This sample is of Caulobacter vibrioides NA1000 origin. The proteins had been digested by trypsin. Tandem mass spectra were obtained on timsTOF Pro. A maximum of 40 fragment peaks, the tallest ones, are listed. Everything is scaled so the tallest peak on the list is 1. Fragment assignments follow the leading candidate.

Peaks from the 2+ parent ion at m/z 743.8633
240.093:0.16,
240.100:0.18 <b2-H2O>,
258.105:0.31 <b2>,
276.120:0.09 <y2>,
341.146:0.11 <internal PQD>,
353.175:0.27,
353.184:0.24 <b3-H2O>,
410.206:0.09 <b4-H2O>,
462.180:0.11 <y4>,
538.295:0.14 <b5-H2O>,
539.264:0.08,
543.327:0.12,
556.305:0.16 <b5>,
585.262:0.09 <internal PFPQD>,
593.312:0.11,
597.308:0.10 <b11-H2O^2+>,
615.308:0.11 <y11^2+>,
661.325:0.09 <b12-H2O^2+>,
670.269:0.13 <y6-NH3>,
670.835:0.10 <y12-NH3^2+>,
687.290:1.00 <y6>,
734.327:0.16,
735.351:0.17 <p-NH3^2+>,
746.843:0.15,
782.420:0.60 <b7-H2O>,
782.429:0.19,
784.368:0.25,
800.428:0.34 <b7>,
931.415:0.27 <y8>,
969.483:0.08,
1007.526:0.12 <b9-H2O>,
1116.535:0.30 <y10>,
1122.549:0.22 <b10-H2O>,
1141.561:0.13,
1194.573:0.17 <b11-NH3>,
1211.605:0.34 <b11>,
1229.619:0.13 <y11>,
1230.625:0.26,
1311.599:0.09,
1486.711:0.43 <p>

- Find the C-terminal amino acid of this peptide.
  Glutamate, E.

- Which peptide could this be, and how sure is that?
  EQLGKPFPQDAQE
Confidence in the match: 99%

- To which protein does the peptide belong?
  Pyruvate, phosphate dikinase (CCNA_01538, A0A0H3C7L8), residues 200 to 212.

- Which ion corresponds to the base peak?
  m/z 687.290 is y6: the last 6 residues (PQDAQE), charge 1+.